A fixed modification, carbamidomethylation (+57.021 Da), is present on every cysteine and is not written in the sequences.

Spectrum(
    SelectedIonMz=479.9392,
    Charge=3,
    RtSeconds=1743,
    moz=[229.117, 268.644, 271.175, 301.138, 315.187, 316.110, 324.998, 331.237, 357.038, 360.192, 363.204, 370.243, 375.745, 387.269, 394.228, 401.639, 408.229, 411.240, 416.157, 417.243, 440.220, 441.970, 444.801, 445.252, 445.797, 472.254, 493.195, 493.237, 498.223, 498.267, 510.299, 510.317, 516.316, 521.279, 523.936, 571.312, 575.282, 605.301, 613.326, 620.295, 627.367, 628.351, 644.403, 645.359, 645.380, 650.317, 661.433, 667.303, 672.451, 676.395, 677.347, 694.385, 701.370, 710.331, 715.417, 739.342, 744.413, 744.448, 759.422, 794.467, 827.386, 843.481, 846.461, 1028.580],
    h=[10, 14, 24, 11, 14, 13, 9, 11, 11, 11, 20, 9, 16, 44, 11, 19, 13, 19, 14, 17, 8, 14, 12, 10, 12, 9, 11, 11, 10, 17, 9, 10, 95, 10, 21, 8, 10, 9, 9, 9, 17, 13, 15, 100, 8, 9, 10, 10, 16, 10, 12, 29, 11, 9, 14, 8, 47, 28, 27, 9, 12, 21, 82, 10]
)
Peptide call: NAKPSPVVEEVIR
Conf.: very strong
Monoisotopic mass: 1436.7987 Da | Error: -2.1 ppm | Share of listed intensity explained: 35% | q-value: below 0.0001 | Source protein: Multifunctional fatty acid oxidation complex subunit alpha FadJ (fadJ, A0A0H3CEI3) | Protein positions: 576-588 | Taxon: Caulobacter vibrioides | Residues whose order the peaks leave open: N1-P4, V11-R13
Labelled peaks: 645.36 = y5, 516.32 = y4, 744.41 = y6, 387.27 = y3, 694.39 = b7, 271.18 = y2-NH3, 843.48 = y7, 411.24 = b4, 498.27 = b5, 370.24 = y3-NH3

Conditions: Material from Caulobacter vibrioides NA1000 was analysed. The study examines how Caulobacter vibrioides delivers copper to its aa3-type and cbb3-type cytochrome c oxidases, including the roles of the FixI ATPase, the PccA chaperone, CtaG and the outer membrane receptor TccA. Label-free proteomics compared whole-cell proteomes of wild type and Cu-trafficking or oxidase mutants, and of cells grown aerobically or microaerobically in PYE medium. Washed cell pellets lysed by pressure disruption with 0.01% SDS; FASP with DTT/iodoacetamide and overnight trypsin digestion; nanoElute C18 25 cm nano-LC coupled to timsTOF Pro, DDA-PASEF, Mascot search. Sample conditions: strain: NA1000; material: whole cells. The enzyme used for digestion was trypsin. The data come from timsTOF Pro.